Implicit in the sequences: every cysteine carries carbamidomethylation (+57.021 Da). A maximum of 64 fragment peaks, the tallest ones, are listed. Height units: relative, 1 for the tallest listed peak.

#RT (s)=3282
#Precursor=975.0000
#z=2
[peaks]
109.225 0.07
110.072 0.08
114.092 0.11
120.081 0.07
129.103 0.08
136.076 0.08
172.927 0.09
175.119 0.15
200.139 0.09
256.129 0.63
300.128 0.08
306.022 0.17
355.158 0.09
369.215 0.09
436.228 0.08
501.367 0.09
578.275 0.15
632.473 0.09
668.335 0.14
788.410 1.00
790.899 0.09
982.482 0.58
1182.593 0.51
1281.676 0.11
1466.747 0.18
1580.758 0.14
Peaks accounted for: imm H (110.072); a1 (114.092); y1 (175.119); b2 (256.129); internal-NGGA (300.128); b3 (369.215); y6 (578.275); b7 (668.335); y8 (788.410); y17++ (790.899); y10 (982.482); y12 (1182.593); y13 (1281.676); y16 (1466.747)
First choice: (ac)-VNINGGAVSLGHPIGMSGAR (40%) or anything else (60%)
Precursor neutral mass: 1947.985 Da

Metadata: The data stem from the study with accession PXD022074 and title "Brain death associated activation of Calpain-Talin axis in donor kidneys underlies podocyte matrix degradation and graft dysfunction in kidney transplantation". The biological material was derived from Homo sapiens. For digestion, trypsin was used. For these measurements the instrument was Q Exactive HF.